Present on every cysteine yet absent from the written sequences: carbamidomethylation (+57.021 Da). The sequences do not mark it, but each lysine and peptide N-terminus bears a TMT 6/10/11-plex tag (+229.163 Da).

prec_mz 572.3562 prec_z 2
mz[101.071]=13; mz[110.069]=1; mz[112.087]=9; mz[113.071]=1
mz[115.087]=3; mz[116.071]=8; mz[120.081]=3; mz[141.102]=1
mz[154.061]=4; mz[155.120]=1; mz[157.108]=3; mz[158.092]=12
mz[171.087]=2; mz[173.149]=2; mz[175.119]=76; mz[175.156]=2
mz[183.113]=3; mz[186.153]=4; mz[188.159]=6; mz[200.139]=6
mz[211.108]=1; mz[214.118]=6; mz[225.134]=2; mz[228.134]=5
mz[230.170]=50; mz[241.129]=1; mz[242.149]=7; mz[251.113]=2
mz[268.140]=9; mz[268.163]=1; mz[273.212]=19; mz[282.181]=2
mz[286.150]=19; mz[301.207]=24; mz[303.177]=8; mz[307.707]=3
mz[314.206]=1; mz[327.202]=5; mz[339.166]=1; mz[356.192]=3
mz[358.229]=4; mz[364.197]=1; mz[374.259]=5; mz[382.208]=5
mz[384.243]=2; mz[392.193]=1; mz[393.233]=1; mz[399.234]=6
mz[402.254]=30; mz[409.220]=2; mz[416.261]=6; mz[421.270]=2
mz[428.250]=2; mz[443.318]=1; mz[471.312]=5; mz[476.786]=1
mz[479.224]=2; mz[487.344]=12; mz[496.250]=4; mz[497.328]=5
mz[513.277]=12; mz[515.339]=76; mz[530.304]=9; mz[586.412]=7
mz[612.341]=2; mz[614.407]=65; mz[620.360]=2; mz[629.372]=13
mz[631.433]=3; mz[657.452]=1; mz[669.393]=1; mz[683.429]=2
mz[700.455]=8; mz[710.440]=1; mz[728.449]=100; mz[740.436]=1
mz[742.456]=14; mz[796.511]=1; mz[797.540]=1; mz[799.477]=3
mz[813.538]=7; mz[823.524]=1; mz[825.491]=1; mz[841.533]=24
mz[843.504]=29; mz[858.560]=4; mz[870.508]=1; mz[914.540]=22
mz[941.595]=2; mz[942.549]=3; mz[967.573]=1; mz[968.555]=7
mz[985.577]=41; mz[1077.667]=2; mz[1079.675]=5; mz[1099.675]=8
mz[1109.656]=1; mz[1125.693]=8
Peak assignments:
y1+ +R: 175.119
y2+ +Q: 303.177
y3+ +L: 416.261
y4+ +N: 530.304
y5+ +V: 629.372
y6+ +L: 742.456
y7+ +T: 843.504
b1+ +A: 301.207
b2+ +T: 402.254
b3+ +L: 515.339
b4+ +V: 614.407
b5+ +N: 728.449
b6+ +L: 841.533
y1-H2O+: 157.108
y1-NH3+: 158.092
y2-NH3+: 286.150
y3-NH3+: 399.234
y4-NH3+: 513.277
y5-NH3+: 612.341
y7-H2O+: 825.491
b2-H2O+: 384.243
b3-H2O+: 497.328
b5-H2O+: 710.440
b6-H2O+: 823.524
a1+: 273.212
a2+: 374.259
a3+: 487.344
a4+: 586.412
a5+: 700.455
a6+: 813.538
internal NL-CO: 200.139
internal VN: 214.118
internal NL: 228.134
internal LQ: 242.149
internal TLV: 314.206
internal LVN: 327.202
internal NLQ: 356.192
internal TLVN: 428.250
Q immonium: 101.071
R-NH3 immonium: 112.087
whole tag: 230.170
Likeliest peptide: ATLVNLQR (firm)
Modified residues: only the fixed ones; Intensity explained: 77%; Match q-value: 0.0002; Source protein: Cell division protein SepF (sepF, Q9ZHA2); Residues: 123-130; Protein's organism: Staphylococcus aureus; Neutral mass: 1142.698 Da

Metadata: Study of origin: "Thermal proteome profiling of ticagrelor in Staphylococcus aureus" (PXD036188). The sample was prepared from Staphylococcus aureus. Sample details: tmt mix: ticagrelor doses and temperatures (2D thermal proteome profiling). Digestion: trypsin. Instrument of acquisition: Q Exactive.